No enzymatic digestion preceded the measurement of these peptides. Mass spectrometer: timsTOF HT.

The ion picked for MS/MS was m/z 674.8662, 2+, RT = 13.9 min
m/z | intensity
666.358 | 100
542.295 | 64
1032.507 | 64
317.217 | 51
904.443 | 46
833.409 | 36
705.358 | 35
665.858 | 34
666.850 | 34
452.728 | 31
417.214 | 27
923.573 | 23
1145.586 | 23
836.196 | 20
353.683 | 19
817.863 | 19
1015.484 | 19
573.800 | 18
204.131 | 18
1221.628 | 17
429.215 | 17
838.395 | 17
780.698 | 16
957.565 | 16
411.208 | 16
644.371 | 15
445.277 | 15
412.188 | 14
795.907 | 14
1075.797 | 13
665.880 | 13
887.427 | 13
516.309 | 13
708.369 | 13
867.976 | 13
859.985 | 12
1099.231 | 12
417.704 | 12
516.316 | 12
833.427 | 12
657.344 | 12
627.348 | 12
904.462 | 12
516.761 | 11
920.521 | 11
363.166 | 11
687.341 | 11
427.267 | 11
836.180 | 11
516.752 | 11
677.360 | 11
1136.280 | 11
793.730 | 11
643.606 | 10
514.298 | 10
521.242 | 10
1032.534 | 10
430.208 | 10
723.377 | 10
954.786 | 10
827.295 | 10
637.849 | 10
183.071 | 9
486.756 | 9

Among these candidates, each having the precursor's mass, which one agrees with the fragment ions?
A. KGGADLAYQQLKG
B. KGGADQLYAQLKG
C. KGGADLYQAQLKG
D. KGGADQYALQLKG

Answer: C, KGGADLYQAQLKG. The b and y ions that match come to 11 for A, 13 for B, 16 for C and 10 for D.

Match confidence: very high, 99%
Marked peaks:
* 666.358 = parent-17^2
* 542.295 = b6
* 1032.507 = b10
* 317.217 = y3
* 833.409 = b8
* 705.358 = b7
* 665.858 = parent-18^2
* 452.728 = b9^2
* 417.214 = b8^2
* 1145.586 = b11
* 1015.484 = b10-17
* 573.800 = y11-17^2
* 204.131 = y2
* 429.215 = b5
* 644.371 = y6
* 445.277 = y4
* 412.188 = b5-17
* 887.427 = b9-17
* 516.316 = y5
* 627.348 = y6-17
* 904.462 = b9
* 516.761 = b10^2
* 920.521 = y8
* 363.166 = int(YQA)
* 687.341 = b7-18
* 427.267 = y4-18
* 677.360 = a7
* 514.298 = a6